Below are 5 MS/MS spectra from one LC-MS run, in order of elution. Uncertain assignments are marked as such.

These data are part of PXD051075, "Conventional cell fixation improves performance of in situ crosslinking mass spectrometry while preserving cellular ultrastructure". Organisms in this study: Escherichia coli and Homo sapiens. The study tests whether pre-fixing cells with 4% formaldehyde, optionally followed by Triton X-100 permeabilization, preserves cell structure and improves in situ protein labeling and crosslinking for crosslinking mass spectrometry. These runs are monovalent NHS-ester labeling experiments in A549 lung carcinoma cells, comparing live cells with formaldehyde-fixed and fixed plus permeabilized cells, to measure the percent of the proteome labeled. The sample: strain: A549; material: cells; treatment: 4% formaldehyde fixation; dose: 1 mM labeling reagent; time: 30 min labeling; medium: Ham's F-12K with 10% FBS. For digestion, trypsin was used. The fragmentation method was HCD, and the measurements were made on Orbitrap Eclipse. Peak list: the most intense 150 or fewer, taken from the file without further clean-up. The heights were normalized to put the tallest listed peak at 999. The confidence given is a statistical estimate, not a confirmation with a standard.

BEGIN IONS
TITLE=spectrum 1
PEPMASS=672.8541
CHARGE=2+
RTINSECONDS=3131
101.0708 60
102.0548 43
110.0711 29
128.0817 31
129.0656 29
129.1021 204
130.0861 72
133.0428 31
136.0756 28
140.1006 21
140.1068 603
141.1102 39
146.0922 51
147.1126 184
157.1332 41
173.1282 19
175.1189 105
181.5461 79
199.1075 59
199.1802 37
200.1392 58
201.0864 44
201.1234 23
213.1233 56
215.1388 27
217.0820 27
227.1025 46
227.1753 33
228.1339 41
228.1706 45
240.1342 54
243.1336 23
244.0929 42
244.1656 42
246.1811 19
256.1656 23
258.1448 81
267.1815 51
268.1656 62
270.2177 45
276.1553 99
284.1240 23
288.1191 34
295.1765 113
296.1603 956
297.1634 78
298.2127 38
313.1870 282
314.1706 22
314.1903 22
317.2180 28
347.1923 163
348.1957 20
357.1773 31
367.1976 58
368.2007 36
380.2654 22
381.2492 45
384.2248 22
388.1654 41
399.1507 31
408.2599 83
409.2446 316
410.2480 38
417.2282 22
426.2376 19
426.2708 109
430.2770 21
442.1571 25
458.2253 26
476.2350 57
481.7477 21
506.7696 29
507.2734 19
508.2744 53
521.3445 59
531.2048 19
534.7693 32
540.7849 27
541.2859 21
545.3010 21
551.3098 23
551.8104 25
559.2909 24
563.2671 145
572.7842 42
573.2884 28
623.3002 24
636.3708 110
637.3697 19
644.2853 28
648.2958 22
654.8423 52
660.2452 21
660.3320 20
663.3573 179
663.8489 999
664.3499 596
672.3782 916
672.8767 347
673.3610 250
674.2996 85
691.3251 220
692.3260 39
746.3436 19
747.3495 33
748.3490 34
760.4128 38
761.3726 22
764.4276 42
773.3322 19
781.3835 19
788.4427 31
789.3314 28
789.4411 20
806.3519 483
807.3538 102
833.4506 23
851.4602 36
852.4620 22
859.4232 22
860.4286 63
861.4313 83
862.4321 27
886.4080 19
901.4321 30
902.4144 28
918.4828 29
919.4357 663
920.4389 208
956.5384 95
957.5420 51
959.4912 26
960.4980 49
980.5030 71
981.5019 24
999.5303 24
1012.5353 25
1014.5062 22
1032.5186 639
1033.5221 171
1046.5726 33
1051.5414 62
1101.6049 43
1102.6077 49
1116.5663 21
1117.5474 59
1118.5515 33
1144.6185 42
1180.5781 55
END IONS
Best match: QK[+56.0262]ILDQSEAEK [probable]
Explained peaks:
101.0708: a1
102.0548: immonium E
129.1021: y1-H2O
130.0861: y1-NH3
147.1126: y1
199.1802: int IL-CO
201.0864: int EA
217.0820: int SE
227.1753: int IL
244.0929: int DQ
258.1448: y2-H2O
270.2177: int K[+56.0262]I-CO
276.1553: y2
288.1191: int SEA
295.1765: b2-H2O
296.1603: b2-NH3
297.1634: b2-NH3 13C
298.2127: int K[+56.0262]I
313.1870: b2
314.1903: b2 13C
347.1923: y3
348.1957: y3 13C
357.1773: int LDQ
408.2599: b3-H2O
409.2446: b3-NH3
410.2480: b3-NH3 13C
426.2376: b7-H2O²⁺
426.2708: b3
458.2253: y4-H2O
476.2350: y4
521.3445: b4-H2O
563.2671: y5
636.3708: b5-H2O
637.3697: b5-H2O 13C
663.8489: prec-H2O²⁺
664.3499: prec-H2O²⁺ 13C
691.3251: y6
692.3260: y6 13C
764.4276: b6-H2O
789.3314: y7-NH3
806.3519: y7
807.3538: y7 13C
851.4602: b7-H2O
852.4620: b7-H2O 13C
901.4321: y8-H2O
902.4144: y8-NH3
919.4357: y8
920.4389: y8 13C
980.5030: b8-H2O
981.5019: b8-H2O 13C
1014.5062: y9-H2O
1032.5186: y9
1033.5221: y9 13C
1051.5414: b9-H2O
1180.5781: b10-H2O

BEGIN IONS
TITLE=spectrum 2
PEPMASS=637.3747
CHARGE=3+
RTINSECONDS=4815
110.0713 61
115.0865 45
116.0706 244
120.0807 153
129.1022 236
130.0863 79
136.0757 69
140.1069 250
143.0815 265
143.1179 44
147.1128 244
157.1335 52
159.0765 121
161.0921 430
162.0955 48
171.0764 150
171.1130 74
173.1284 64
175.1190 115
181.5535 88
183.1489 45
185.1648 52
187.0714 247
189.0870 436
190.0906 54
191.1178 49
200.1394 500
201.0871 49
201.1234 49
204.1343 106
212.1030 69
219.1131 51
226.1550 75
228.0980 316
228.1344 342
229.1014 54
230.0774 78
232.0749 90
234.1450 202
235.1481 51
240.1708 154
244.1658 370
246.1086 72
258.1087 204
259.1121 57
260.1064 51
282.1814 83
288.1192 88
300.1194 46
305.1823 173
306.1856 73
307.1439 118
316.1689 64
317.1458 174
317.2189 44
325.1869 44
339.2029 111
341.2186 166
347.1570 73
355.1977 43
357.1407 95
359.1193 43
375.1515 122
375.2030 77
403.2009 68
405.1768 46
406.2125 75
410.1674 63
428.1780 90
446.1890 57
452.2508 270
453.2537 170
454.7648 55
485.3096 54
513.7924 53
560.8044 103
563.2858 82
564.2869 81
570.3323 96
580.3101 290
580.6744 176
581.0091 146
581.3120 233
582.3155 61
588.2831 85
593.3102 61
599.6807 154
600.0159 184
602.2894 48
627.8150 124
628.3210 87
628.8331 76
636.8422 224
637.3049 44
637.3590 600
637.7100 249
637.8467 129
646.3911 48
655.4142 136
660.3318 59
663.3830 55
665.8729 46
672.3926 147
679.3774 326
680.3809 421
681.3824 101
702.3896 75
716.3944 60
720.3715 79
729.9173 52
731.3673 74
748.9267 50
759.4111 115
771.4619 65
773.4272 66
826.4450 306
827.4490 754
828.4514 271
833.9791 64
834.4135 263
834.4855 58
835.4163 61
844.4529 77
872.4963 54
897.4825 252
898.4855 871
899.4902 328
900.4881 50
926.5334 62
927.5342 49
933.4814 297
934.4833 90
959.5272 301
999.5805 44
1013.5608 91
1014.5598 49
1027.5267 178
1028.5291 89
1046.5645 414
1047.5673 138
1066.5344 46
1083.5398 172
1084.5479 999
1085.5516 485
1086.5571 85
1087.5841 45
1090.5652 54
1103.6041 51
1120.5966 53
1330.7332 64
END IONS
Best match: IGPK[+56.0262]KPLPDHVSIVEPK [outside chance]
Explained peaks:
110.0713: immonium H
129.1022: y1-H2O
130.0863: y1-NH3
143.1179: a2
147.1128: y1
171.1130: b2
226.1550: y2-H2O
240.1708: a3
244.1658: y2
282.1814: b5-NH3²⁺
355.1977: y3-H2O
454.7648: y8²⁺
560.8044: y10²⁺
570.3323: b10²⁺
580.6744: y15³⁺
581.0091: y15³⁺ 13C
599.6807: y16³⁺
600.0159: y16³⁺ 13C
663.3830: b12²⁺
665.8729: y12²⁺
672.3926: y6
729.9173: y13²⁺
771.4619: y7
833.9791: b15²⁺
834.4855: b15²⁺ 13C
1120.5966: y10
1330.7332: y12

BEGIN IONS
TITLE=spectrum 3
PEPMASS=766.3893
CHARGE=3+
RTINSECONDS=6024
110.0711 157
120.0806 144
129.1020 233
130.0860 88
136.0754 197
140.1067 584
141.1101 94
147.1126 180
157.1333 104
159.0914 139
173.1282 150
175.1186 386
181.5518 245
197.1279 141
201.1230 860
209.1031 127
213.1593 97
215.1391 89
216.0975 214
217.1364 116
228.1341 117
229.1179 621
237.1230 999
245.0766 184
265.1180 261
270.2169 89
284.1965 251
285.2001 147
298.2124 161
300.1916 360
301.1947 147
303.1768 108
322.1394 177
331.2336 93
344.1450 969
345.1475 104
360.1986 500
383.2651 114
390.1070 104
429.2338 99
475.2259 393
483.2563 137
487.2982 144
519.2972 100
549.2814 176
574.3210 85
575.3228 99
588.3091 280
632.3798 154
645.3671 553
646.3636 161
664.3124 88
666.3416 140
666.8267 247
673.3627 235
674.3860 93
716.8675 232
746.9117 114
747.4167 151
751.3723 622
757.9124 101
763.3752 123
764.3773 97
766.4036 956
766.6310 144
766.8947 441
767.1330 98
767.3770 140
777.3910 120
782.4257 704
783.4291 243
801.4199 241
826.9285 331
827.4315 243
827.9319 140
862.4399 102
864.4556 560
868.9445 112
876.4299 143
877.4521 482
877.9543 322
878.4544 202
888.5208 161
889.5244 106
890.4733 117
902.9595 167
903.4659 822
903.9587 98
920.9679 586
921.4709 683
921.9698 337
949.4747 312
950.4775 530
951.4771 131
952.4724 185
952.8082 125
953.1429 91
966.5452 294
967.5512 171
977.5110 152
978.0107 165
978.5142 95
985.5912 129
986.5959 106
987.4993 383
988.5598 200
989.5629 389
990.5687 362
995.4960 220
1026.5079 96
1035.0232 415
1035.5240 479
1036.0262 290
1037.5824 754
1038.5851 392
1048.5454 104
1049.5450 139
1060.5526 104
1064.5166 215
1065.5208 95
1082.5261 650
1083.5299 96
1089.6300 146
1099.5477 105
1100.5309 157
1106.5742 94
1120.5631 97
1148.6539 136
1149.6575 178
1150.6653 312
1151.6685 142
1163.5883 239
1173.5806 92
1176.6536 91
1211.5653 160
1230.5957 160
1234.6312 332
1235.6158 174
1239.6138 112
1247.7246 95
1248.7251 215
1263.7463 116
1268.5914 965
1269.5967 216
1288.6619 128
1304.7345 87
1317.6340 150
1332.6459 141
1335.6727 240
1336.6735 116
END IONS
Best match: VEDLSTC[+57.0215]NDLIAK[+56.0262]HGTALQR [probable]
Explained peaks:
110.0711: immonium H
175.1186: y1
201.1230: a2
229.1179: b2
298.2124: int LIA
303.1768: y2
344.1450: b3
345.1475: b3 13C
390.1070: int C[+57.0215]ND
487.2982: y4
519.2972: y9²⁺
632.3798: y11²⁺
645.3671: y6
746.9117: y13²⁺
747.4167: y13²⁺ 13C
782.4257: y7
783.4291: y7 13C
826.9285: y14²⁺
827.4315: y14²⁺ 13C
827.9319: y14²⁺ 13C2
868.9445: y15-NH3²⁺
877.4521: y15²⁺
877.9543: y15²⁺ 13C
878.4544: y15²⁺ 13C2
920.9679: y16²⁺
921.4709: y16²⁺ 13C
921.9698: y16²⁺ 13C2
966.5452: y8
967.5512: y8 13C
977.5110: y17²⁺
978.0107: y17²⁺ 13C
978.5142: y17²⁺ 13C2
1026.5079: y18-NH3²⁺
1035.0232: y18²⁺
1035.5240: y18²⁺ 13C
1036.0262: y18²⁺ 13C2
1037.5824: y9
1038.5851: y9 13C
1099.5477: y19²⁺
1150.6653: y10
1151.6685: y10 13C
1263.7463: y11

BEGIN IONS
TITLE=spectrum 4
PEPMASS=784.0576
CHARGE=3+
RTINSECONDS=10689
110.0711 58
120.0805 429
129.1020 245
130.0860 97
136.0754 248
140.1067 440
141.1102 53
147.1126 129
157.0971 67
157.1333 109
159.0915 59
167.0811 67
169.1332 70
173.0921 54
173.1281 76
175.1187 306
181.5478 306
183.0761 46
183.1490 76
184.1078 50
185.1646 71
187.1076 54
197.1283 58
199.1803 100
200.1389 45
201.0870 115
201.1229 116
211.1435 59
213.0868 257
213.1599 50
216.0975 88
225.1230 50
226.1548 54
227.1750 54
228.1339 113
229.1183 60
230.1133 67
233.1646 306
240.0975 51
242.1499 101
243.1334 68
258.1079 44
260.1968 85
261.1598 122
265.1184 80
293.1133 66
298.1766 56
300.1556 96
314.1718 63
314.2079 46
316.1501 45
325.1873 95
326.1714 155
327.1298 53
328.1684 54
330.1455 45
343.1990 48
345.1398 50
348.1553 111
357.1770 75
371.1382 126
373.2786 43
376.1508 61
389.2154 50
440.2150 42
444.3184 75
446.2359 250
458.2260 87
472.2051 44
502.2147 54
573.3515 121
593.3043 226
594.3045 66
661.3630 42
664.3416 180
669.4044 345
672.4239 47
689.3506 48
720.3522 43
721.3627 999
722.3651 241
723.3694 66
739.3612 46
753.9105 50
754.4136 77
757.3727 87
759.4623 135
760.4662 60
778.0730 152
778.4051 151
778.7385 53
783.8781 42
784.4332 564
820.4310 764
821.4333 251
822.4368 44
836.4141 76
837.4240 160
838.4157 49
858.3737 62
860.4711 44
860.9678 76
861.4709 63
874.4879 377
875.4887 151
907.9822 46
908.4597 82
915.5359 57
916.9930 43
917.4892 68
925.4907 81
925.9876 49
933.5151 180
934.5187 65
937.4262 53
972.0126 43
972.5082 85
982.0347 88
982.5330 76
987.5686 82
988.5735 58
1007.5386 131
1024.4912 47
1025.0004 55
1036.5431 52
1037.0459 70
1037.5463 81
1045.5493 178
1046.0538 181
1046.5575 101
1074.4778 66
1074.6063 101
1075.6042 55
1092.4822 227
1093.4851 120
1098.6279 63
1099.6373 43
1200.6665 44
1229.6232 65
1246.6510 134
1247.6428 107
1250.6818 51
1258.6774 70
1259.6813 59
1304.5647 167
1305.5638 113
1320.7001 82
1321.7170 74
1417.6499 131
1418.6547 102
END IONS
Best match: GATDIDK[+57.0215]NGYPDLIVGAFGVDR [uncertain]; alternatively GATDID[+57.0215]KNGYPDLIVGAFGVDR [outside chance]
The doubt is over which residue is modified.
Explained peaks, assuming the first:
120.0805: immonium F
136.0754: immonium Y
175.1187: y1
228.1339: int VGA
230.1133: b3
326.1714: int PDL
327.1298: b4-H2O
345.1398: b4
376.1508: int YPD
389.2154: y3
440.2150: b5-H2O
446.2359: y4
458.2260: b5
593.3043: y5
594.3045: y5 13C
664.3416: y6
721.3627: y7
722.3651: y7 13C
723.3694: y7 13C2
820.4310: y8
821.4333: y8 13C
822.4368: y8 13C2
933.5151: y9
934.5187: y9 13C
1074.4778: b10-H2O
1258.6774: y12
1259.6813: y12 13C
1304.5647: b12
1305.5638: b12 13C
1417.6499: b13
1418.6547: b13 13C

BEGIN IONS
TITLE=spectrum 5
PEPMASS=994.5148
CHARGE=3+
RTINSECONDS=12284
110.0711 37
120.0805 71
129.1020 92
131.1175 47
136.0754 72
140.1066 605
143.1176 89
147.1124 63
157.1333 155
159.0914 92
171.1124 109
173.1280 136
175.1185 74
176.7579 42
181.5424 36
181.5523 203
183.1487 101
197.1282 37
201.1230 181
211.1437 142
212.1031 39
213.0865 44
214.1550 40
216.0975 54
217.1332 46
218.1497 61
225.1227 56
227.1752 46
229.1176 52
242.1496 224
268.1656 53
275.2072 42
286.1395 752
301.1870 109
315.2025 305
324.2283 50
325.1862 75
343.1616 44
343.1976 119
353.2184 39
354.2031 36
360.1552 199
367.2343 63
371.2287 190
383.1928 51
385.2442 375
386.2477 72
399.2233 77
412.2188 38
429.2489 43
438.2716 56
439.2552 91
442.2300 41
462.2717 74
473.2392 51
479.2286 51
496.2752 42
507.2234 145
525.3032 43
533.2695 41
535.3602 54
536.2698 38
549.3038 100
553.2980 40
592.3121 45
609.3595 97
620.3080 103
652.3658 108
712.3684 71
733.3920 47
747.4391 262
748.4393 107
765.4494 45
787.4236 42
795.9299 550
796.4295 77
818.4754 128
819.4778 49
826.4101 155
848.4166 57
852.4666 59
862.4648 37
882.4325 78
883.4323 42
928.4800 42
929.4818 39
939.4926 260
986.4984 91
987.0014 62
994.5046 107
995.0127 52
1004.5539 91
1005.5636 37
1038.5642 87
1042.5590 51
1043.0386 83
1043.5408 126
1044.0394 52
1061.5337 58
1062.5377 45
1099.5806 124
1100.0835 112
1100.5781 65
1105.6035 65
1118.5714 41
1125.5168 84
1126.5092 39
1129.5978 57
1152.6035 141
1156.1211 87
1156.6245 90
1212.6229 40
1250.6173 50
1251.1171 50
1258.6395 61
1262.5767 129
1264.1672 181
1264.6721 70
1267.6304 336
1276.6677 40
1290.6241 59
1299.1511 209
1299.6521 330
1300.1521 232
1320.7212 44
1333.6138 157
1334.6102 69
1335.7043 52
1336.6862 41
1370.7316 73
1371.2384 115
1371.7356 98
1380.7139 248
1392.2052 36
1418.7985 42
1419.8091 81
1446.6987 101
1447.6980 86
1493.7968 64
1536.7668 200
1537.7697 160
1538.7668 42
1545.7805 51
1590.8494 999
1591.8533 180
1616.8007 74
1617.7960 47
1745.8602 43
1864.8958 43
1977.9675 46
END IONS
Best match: SLK[+56.0262]PFDFILDNVGGSTETWAPDFLKK [probable]
Explained peaks:
120.0805: immonium F
129.1020: y1-H2O
147.1124: y1
159.0914: immonium W
173.1280: a2
201.1230: b2
275.2072: y2
367.2343: b3-H2O
385.2442: b3
386.2477: b3 13C
535.3602: y4
747.4391: y6
748.4393: y6 13C
818.4754: y7
819.4778: y7 13C
1105.6035: y9
1250.6173: y22²⁺
1251.1171: y22²⁺ 13C
1290.6241: y23-NH3²⁺
1299.1511: y23²⁺
1299.6521: y23²⁺ 13C
1300.1521: y23²⁺ 13C2
1335.7043: y11
1536.7668: y14
1537.7697: y14 13C
1538.7668: y14 13C2
1864.8958: y17
1977.9675: b18